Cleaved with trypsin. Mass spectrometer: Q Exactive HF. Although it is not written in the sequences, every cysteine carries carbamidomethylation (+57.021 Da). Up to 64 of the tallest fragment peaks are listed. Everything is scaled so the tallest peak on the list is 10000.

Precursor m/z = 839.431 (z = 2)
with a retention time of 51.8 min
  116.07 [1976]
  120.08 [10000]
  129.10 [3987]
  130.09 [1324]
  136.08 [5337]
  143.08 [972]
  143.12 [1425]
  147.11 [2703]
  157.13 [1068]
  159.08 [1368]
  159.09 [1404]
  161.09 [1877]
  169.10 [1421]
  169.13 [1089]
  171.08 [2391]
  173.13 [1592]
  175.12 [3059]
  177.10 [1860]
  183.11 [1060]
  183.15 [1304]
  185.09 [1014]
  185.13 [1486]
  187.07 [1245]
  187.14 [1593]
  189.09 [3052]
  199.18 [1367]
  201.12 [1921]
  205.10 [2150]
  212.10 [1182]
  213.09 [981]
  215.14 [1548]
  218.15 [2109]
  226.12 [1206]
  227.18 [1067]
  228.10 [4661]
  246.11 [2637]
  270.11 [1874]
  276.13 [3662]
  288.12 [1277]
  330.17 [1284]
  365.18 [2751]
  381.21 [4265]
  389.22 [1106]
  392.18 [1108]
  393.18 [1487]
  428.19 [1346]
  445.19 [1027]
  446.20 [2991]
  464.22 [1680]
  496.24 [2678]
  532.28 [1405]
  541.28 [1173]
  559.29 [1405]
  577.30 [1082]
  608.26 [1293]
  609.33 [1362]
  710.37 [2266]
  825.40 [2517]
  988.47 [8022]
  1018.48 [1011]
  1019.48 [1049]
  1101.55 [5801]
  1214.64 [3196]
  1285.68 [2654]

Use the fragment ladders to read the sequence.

For precursor m/z 839.431 and charge 2+: neutral mass 1676.847 Da.

Beginning at water plus a proton (19.018), read the y ions from the C-terminus:
y1 147.11: +128.09 = K
y2 218.15: +71.04 = A
y3 381.21: +163.06 = Y
y4 496.24: +115.03 = D
y5 609.33: +113.09 = L/I
y6 710.37: +101.04 = T
y7 825.40: +115.03 = D
y8 988.47: +163.07 = Y
y9 1101.55: +113.08 = L/I
y10 1214.64: +113.09 = L/I
y11 1285.68: +71.04 = A
Spacing between the final y ion and MH+: 392.17 = unidentified residues

b series, N-terminal residue first, counted from a proton (1.007):
b2 189.09: +188.08 = maybe S + T; order not shown
b3 246.11: +57.02 = G
b4 393.18: +147.07 = F
b5 464.22: +71.04 = A
b6 577.30: +113.08 = L/I

That gives (188.08 Da)GFALLYDTLDYAK; these steps do not settle the rest. Mass does not tell L from I, so L stands for either.

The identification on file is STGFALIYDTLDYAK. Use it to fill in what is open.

ST weighs 188.080, for the gap of 188.08.
The whole peptide comes to 1676.830 Da, against 1676.847 measured.

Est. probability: 99%
Marked peaks:
immonium F	120.08
y8	988.47
y9	1101.55
immonium Y	136.08
b3-H2O	228.10
y3	381.21
y1-H2O	129.10
int(GFA)	276.13
y10	1214.64
b2	189.09
b5-H2O	446.20
a4	365.18
y1	147.11
y4	496.24
y11	1285.68
b3	246.11
y7	825.40
b2-H2O	171.08
y6	710.37
int(GF)	205.10
y2	218.15
y2-NH3	201.12
a2	161.09
int(GF-CO)	177.10
b5	464.22
int(TL-CO)	187.14
int(TL)	215.14
b4	393.18
int(AL)	185.13
b6-H2O	559.29
int(TG)	159.08
int(LI-CO)	199.18
y5	609.33
y1-NH3	130.09
int(DTL)	330.17
int(IYD)	392.18
int(GFAL)	389.22
b6	577.30
int(AL-CO)	157.13
int(LI)	227.18
int(DTLD)	445.19